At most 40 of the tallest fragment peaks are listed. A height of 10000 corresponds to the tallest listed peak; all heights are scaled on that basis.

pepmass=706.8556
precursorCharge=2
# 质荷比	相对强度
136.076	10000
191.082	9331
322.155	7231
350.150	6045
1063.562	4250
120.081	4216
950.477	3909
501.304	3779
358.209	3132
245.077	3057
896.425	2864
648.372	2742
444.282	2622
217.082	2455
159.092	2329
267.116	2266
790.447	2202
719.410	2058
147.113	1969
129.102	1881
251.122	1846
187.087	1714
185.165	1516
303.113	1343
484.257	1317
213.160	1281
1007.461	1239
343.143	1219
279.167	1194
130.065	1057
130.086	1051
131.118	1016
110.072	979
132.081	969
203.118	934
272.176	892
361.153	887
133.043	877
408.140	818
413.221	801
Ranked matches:
#1 YWLC(cam)AAFGPSIK, confident
Precursor mass error: +0.6 ppm
Intensity explained: 58%
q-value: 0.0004
Taxon: Spodoptera frugiperda
Observed mass: 1411.697 Da
Order not fixed by the main ion series: Y1-W2, P9-I11
Peak assignments:
ion	m/z
Imm-Y	136.076
a2	322.155
b2	350.150
y10	1063.562
Imm-F	120.081
y9	950.477
y5	501.304
y6	648.372
y4	444.282
Imm-W	159.092
y8	790.447
y7	719.410
y1	147.113
y1-H2O	129.102
C(cam)AA internal	303.113
y1-NH3	130.086
Imm-C(cam)	133.043

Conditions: The study covers Spodoptera frugiperda and Trichoplusia ni. Cleavage enzyme: trypsin. Where isotope peaks gave a fragment's charge, it was converted to its singly charged m/z.